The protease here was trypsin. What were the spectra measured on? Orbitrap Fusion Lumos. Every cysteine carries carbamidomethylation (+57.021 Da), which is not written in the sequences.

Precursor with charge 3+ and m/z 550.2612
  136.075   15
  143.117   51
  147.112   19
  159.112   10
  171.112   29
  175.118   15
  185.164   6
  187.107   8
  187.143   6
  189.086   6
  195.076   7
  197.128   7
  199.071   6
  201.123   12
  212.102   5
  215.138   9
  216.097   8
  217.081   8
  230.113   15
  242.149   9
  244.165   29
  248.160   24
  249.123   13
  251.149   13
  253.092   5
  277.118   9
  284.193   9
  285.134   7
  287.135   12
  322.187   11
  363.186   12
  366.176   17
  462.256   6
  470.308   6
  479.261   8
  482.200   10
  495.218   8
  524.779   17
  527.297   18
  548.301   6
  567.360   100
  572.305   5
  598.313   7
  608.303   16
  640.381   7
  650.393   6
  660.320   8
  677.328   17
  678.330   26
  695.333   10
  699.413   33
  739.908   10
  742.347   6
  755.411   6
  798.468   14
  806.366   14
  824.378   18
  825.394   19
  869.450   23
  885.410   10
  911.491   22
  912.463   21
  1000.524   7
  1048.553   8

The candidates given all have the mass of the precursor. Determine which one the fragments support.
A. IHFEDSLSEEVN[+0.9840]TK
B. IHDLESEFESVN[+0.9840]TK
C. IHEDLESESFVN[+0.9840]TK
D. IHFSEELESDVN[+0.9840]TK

B, that is, IHDLESEFESVN[+0.9840]TK. A count of matched b and y ions gives 5 for A, 12 for B, 9 for C and 5 for D.

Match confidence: 99%
Peaks accounted for: 147.112 (y1) | 248.160 (y2) | 363.186 (y3) | 462.256 (y4) | 678.330 (y6) | 825.394 (y7) | 251.149 (b2) | 366.176 (b3) | 479.261 (b4) | 608.303 (b5) | 695.333 (b6) | 824.378 (b7) | 660.320 (y6-H2O) | 677.328 (b6-H2O) | 806.366 (b7-H2O) | 495.218 (int(HDLE))